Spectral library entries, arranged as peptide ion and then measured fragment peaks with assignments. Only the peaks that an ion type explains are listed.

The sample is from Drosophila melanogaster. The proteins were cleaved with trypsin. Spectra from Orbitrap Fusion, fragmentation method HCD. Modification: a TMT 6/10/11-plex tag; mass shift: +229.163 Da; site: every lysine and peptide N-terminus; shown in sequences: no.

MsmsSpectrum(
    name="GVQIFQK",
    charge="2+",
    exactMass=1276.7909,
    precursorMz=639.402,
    mz=[120.081, 230.170, 259.196, 287.191, 358.265, 376.275, 386.260, 446.776, 486.323, 487.307, 504.334, 514.318, 599.407, 627.402, 630.888, 651.402, 746.476, 764.486, 774.471, 874.533, 875.517, 892.546, 902.530, 991.613],
    intensity=[9.53, 100.00, 6.29, 37.41, 28.67, 46.86, 34.93, 5.81, 14.19, 7.22, 29.18, 76.78, 18.00, 43.32, 10.22, 52.93, 6.95, 22.88, 29.39, 7.79, 6.41, 19.89, 16.43, 6.75],
    assignment=["F immonium", "whole tag", "a1+", "b1+", "a2+", "y1+", "b2+", "y5++", "a3+", "y2-NH3+", "y2+", "b3+", "a4+", "b4+", "prec-NH3++", "y3+", "y4-H2O+", "y4+", "b5+", "a6+", "y5-NH3+", "y5+", "b6+", "y6+"]
)
ID confidence: high, 99%

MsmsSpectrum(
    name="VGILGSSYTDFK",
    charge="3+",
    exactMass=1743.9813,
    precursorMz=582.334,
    mz=[120.081, 136.076, 189.087, 217.082, 223.108, 230.170, 237.123, 247.107, 251.102, 265.118, 301.243, 329.238, 334.139, 352.150, 376.275, 386.260, 442.739, 471.349, 499.344, 523.344, 584.433, 612.427, 620.360, 638.370, 669.449, 721.408, 728.486, 738.471, 739.418, 756.481, 815.518, 825.503, 843.513, 884.472, 902.482, 978.581, 988.566, 989.513, 1006.575, 1222.648],
    intensity=[11.40, 78.17, 3.85, 6.11, 11.21, 31.42, 3.88, 2.33, 3.33, 4.06, 5.86, 10.41, 2.58, 2.44, 65.43, 27.37, 2.31, 20.57, 94.73, 100.00, 4.63, 44.85, 4.48, 62.55, 42.07, 4.70, 14.04, 21.73, 50.49, 30.98, 14.00, 45.58, 34.57, 3.71, 7.31, 5.29, 2.86, 2.29, 4.70, 2.41],
    assignment=["F immonium", "Y immonium", "int TD-CO", "int TD", "int SY-CO", "whole tag", "int YT-CO", "int YT-H2O", "int SY", "int YT", "a1+", "b1+", "int SYT-H2O", "int SYT", "y1+", "b2+", "y5-H2O++", "a3+", "b3+", "y2+", "a4+", "b4+", "y3-H2O+", "y3+", "b5+", "y4-H2O+", "a6+", "b6-H2O+", "y4+", "b6+", "a7+", "b7-H2O+", "b7+", "y5-H2O+", "y5+", "a8+", "b8-H2O+", "y6+", "b8+", "b10+"]
)
ID confidence: high, 99%

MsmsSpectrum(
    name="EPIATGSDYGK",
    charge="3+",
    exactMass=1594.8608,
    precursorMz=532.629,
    mz=[136.076, 159.076, 230.170, 331.217, 359.212, 361.135, 376.275, 433.297, 456.265, 541.354, 569.349, 596.360, 612.391, 640.386, 693.376, 711.387, 723.424, 741.434, 798.418, 798.456, 837.430, 855.441, 982.504, 1000.515],
    intensity=[47.80, 5.00, 33.23, 6.62, 36.38, 4.29, 63.48, 100.00, 25.73, 16.06, 54.15, 41.43, 7.84, 45.19, 2.48, 14.93, 3.24, 9.67, 5.84, 5.98, 3.13, 6.14, 2.30, 15.81],
    assignment=["Y immonium", "int TG", "whole tag", "a1+", "b1+", "int TGSD", "y1+", "y2+", "b2+", "a3+", "b3+", "y3+", "a4+", "b4+", "y4-H2O+", "y4+", "b5-H2O+", "b5+", "y5+", "b6+", "y6-H2O+", "y6+", "b8-H2O+", "b8+"]
)
ID confidence: high, 99%